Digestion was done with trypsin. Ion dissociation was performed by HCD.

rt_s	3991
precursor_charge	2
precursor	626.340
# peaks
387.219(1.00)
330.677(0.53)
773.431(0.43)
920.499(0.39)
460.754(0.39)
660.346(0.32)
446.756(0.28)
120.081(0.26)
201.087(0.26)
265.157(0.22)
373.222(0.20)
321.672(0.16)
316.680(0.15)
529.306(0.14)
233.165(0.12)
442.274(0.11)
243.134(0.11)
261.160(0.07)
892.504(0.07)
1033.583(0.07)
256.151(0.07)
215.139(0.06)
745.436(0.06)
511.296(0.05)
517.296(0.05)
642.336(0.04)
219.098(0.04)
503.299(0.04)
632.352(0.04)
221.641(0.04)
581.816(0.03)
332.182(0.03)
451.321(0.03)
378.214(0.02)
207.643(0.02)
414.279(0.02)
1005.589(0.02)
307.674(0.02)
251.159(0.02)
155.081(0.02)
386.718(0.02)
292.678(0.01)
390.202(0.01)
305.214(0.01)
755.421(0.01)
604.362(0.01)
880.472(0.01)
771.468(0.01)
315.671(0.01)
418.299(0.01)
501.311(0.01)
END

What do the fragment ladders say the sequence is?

Neutral mass 1250.665 Da (precursor m/z 626.340, 2+).

The b series goes from the N-terminus, and its starting value is a proton (1.007):
b1 442.274: +441.267 = H with the terminal +304.21
b2 529.306: +87.032 = S
b3 660.346: +131.040 = M
b4 773.431: +113.085 = L/I
b5 920.499: +147.068 = F
b6 1033.583: +113.084 = L/I
Gap between the last b ion and the whole peptide (MH+, less water): 200.08 = tentatively A + E, order unknown

So far the sequence reads (tmtpro)-HSMLFL[gap 200.08], with masses in place of the unread parts. I and L are not distinguished.

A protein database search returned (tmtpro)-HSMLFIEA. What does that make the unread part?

200.08 Da is EA, whose residues add up to 200.080.
Peptide mass: 1250.665 Da (calculated).

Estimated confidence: 0.99
Marked peaks: 120.081 -> imm F, 201.087 -> y2-H2O+, 215.139 -> int(IE-CO), 219.098 -> y2+, 233.165 -> int(LF-CO), 243.134 -> int(IE), 261.160 -> int(LF), 305.214 -> tag ion, 332.182 -> y3+, 378.214 -> b4-H2O++, 387.219 -> b4++, 390.202 -> int(FIE), 414.279 -> a1+, 442.274 -> b1+, 460.754 -> b5++, 501.311 -> a2+, 511.296 -> b2-H2O+, 517.296 -> b6++, 529.306 -> b2+, 581.816 -> b7++, 632.352 -> a3+, 642.336 -> b3-H2O+, 660.346 -> b3+, 745.436 -> a4+, 755.421 -> b4-H2O+, 773.431 -> b4+, 892.504 -> a5+, 920.499 -> b5+, 1005.589 -> a6+, 1033.583 -> b6+